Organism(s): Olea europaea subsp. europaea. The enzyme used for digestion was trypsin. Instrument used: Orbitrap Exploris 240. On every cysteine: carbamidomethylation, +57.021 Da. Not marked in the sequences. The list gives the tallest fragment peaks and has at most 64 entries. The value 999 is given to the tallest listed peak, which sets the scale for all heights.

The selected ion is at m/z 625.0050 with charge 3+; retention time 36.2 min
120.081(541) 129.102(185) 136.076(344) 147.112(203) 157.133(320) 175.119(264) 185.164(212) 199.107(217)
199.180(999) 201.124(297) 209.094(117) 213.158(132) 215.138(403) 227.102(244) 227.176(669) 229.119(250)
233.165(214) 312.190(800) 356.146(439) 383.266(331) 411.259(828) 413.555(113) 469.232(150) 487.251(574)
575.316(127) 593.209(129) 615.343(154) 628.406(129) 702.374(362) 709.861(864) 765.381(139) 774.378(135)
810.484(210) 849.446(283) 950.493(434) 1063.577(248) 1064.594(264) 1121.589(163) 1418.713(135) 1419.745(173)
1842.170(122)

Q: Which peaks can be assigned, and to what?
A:
| m/z | ion |
|---|---|
| 147.112 | y1 +K |
| 487.251 | y4 +PNE |
| 615.343 | y5 +K |
| 702.374 | y6 +S |
| 849.446 | y7 +F |
| 950.493 | y8 +T |
| 1063.577 | y9 +L |
| 1418.713 | y12 +PEE |
| 709.861 | y12^2+ |
| 774.378 | y13^2+ +E |
| 227.176 | b2 +IL |
| 129.102 | y1-H2O |
| 765.381 | y13-H2O^2+ |
| 199.180 | a2 |
| 185.164 | int. LV-CO |
| 199.107 | int. EP-CO |
| 201.124 | int. VE-CO |
| 209.094 | int. EP-H2O |
| 213.158 | int. LV |
| 215.138 | int. LT |
| 227.102 | int. EP |
| 229.119 | int. VE |
| 356.146 | int. EPE |
| 469.232 | int. PEEL |
| 120.081 | F immonium |

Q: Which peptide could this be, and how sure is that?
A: ILVEPEELTFSKPNEK - 0.99

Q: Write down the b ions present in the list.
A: b2.

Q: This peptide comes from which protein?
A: Subtilisin-like protease (OLEA9_A116727, A0A8S0PGG7), residues 711 to 726.

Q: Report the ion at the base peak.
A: The peak at m/z 199.180 belongs to a2, i.e. the first 2 residues (IL), charge 1+, minus CO.